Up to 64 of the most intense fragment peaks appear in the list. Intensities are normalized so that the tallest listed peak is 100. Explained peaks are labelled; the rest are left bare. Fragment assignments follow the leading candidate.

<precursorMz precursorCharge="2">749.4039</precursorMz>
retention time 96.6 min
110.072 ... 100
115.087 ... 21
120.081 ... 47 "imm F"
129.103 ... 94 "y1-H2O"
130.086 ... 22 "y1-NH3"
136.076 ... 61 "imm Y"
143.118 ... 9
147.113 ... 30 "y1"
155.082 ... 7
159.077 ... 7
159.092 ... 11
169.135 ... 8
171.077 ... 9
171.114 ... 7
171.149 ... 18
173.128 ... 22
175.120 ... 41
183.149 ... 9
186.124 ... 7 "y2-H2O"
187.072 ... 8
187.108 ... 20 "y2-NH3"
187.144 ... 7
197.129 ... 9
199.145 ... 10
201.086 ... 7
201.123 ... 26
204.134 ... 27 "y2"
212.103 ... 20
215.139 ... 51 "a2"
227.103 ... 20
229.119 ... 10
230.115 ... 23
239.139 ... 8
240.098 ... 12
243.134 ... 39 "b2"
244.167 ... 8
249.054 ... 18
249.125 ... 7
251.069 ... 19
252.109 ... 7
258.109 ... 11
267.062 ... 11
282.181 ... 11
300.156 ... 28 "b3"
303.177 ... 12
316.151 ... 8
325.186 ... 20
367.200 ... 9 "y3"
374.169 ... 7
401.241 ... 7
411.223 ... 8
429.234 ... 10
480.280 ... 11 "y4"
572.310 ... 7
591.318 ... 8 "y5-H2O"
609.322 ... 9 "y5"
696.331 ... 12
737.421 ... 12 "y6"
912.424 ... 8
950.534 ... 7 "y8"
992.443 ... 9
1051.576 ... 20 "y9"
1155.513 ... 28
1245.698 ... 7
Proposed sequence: IEGFTNVKELYGK (high, 99%)
Modifications: none
Theoretical neutral mass: 1496.7875 Da
Precursor mass error: +3.8 ppm
Protein: PDZ domain-containing protein GIPC1 (GIPC1, O14908)
Position in protein: 73-85
Protein's organism: Homo sapiens
Neutral mass: 1496.793 Da
Residues whose order the peaks leave open: I1-E2, N6-V7

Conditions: Taxonomy: Homo sapiens. The sample: material: colon mucosa biopsy (sigmoid); clinical group: ulcerative colitis (non-inflamed tissue); method: nanoLC C18, Q Exactive Plus, positive DDA, label-free. Proteolysis was carried out with trypsin. Note that fragmentation was by HCD.